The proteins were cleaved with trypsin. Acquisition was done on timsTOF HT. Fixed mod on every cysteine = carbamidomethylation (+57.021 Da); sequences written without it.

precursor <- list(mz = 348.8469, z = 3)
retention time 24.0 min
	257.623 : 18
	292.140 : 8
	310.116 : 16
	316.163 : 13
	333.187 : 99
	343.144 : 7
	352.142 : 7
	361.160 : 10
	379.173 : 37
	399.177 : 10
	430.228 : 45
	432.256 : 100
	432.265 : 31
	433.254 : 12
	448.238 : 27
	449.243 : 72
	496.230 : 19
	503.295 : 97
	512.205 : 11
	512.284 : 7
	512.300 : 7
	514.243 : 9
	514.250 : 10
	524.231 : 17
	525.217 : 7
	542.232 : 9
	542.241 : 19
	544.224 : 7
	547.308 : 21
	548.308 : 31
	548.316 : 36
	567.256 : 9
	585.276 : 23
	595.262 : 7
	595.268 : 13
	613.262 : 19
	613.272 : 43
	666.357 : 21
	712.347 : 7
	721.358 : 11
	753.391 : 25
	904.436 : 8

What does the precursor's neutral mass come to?
With 1.00728 as the proton mass, (m/z − 1.00728) × 3 = 1043.519 Da.

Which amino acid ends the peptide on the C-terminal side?
That is arginine (R).

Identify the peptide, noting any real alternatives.
PGHSYAVSAR, confident

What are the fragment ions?
- 333.19: y3 +SAR
- 432.26: y4 +V
- 503.30: y5 +A
- 666.36: y6 +Y
- 753.39: y7 +S
- 292.14: b3 +PGH
- 379.17: b4 +S
- 542.23: b5 +Y
- 613.27: b6 +A
- 712.35: b7 +V
- 316.16: y3-NH3
- 361.16: b4-H2O
- 524.23: b5-H2O
- 595.26: b6-H2O
- 514.24: a5
- 585.28: a6